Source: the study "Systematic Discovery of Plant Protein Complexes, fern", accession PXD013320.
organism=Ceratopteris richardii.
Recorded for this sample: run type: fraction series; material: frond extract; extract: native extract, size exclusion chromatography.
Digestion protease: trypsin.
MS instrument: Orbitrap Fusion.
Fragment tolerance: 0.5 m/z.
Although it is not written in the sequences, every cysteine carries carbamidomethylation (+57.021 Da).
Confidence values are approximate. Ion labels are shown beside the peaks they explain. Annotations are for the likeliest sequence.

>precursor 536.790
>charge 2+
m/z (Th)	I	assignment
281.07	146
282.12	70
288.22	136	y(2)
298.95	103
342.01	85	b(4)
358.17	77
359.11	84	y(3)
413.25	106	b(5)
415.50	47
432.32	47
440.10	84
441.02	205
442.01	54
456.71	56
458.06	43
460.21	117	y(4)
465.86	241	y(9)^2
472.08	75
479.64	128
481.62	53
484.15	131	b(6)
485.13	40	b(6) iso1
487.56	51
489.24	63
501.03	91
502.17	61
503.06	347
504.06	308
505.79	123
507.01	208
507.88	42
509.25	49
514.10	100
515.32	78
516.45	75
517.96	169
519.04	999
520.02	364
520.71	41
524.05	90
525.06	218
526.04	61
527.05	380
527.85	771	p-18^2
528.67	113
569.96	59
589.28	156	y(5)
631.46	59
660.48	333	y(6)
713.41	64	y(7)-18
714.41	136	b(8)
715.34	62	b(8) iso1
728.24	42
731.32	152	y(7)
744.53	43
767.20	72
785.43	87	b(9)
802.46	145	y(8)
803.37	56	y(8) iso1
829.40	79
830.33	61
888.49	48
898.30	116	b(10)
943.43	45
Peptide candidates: {"AAQAAAETAIR": 0.99}
Chemical formula: C44H77N15O16
Matched intensity: 35%
Bond coverage: 9 of 10
Precursor neutral mass: 1071.565 Da
Peptide ends: one end was not made by the enzyme
Residues whose order the peaks leave open: none